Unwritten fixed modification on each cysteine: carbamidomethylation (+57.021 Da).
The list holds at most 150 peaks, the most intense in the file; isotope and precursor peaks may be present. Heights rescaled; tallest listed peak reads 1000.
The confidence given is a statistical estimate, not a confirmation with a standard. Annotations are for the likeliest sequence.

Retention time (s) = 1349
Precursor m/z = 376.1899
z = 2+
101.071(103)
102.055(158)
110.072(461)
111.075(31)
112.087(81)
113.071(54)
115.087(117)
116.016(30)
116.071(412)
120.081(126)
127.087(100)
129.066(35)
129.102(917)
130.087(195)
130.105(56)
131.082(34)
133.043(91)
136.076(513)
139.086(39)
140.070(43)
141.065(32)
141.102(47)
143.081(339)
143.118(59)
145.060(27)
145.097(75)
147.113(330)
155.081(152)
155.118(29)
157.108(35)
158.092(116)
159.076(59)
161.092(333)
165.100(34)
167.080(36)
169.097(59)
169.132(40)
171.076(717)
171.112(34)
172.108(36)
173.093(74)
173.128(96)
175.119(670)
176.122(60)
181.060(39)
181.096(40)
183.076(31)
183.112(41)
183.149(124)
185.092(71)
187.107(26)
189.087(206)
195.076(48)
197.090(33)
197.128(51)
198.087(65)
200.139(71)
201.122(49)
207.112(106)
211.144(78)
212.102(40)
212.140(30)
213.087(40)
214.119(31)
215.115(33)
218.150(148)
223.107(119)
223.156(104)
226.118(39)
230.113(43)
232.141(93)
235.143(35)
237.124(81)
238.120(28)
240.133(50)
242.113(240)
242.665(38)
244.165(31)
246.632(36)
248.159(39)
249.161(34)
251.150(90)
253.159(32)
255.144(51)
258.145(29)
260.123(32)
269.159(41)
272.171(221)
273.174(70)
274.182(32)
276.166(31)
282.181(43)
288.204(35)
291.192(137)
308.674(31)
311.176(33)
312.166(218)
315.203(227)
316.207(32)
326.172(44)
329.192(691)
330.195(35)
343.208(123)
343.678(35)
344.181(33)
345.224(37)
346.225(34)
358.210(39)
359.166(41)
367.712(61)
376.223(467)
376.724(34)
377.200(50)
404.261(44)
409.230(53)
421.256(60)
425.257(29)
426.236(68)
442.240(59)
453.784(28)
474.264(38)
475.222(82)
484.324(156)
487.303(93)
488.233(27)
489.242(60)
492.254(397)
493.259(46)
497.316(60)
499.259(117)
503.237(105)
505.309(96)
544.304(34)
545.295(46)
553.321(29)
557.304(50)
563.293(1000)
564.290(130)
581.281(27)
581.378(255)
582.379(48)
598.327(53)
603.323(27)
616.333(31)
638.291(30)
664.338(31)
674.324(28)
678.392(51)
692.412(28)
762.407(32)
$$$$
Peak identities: 563.293 (y5), 171.076 (b2-H2O), 329.192 (y3), 175.119 (y1), 136.076 (immonium Y), 492.254 (y4), 161.092 (a2), 242.113 (b3-H2O), 312.166 (y3-NH3), 189.087 (b2), 158.092 (y1-NH3), 232.141 (y2), 112.087 (immonium R-NH3), 176.122 (y1 iso1), 493.259 (y4 iso1), 246.632 (y4^2), 330.195 (y3 iso1), 157.108 (y1-H2O), 215.115 (y2-NH3), 260.123 (b3), 664.338 (y6), 238.120 (y4-NH3^2)
Shortlist:
1. STAYPGR (near certain)
PTMs: none | Precursor error: -1.1 ppm

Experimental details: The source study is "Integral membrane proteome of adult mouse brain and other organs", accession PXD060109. The specimen is from Mus musculus. Recorded for this sample: genotype: wild type; material: lung; extract: integral membrane fraction (carbonate-extracted); time: adult. Proteins were cut into peptides with trypsin.